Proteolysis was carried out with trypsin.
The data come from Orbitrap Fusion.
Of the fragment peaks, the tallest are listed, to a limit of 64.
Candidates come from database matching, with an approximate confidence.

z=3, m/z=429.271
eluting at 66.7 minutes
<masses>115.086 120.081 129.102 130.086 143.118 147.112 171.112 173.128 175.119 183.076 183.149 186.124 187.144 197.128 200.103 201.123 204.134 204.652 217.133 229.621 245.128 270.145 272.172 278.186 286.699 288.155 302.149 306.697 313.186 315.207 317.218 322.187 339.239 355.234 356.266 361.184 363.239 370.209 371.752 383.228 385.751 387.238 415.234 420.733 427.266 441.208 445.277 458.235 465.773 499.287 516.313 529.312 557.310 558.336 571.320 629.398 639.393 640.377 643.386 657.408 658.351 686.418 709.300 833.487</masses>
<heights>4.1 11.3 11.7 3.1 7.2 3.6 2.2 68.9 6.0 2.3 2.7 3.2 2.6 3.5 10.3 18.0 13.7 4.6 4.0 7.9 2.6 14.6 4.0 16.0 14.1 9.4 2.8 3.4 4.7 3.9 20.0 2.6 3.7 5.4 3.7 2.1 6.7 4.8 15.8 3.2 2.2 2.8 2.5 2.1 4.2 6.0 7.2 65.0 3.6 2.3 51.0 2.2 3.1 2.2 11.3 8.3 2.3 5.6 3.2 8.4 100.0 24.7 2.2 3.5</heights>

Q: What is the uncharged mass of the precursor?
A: The expression (m/z − 1.00728) × 3 evaluates to 1284.791 Da.

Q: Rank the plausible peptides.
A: KKVPFGIAQIGK
Estimated confidence: firm
Runners-up: none close

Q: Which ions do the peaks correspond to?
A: 516.313 [y5]; 686.418 [y7]; 317.218 [y3]; 204.134 [y2]; 129.102 [b2^2]; 120.081 [Imm-F]; 657.408 [b6]; 629.398 [y6]; 445.277 [y4]; 640.377 [b6-NH3]; 370.209 [internal GIAQ]; 313.186 [internal IAQ]; 427.266 [y4-H2O]; 356.266 [b3]; 339.239 [b3-NH3]; 147.112 [y1]; 465.773 [y9^2]; 833.487 [y8]; 186.124 [y2-H2O]; 130.086 [y1-NH3]; 302.149 [internal PFG]; 415.234 [internal PFGI]; 639.393 [b6-H2O]; 499.287 [y5-NH3]; 385.751 [b7^2]